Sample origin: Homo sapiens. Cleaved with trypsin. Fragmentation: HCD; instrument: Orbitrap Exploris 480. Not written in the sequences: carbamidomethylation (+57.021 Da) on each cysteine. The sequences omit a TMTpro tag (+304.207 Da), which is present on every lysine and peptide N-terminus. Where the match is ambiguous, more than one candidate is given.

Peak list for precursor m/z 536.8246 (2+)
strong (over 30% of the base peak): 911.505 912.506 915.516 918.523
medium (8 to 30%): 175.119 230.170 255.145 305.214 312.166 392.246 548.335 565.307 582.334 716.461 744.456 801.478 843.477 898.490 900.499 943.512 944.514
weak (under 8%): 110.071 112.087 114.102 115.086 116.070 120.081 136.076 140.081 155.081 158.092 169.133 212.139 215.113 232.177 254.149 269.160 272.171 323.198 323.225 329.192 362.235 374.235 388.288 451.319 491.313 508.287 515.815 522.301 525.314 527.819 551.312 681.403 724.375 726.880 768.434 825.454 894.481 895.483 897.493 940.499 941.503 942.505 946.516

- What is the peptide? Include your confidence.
  SVGPVGPR
Chance of being right: 0.99

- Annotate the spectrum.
  548.335  b3
312.166  y3-NH3
175.119  y1
255.145  y2-NH3
744.456  b5
801.478  b6
716.461  a5
305.214  tag ion
392.246  b1
565.307  y6-NH3
582.334  y6
681.403  y7
491.313  b2
329.192  y3
112.087  immonium R-NH3
158.092  y1-NH3
272.171  y2
525.314  y5
508.287  y5-NH3
527.819  prec-H2O^2
254.149  internal VGP

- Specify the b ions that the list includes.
  b1, b2, b3, b5 and b6.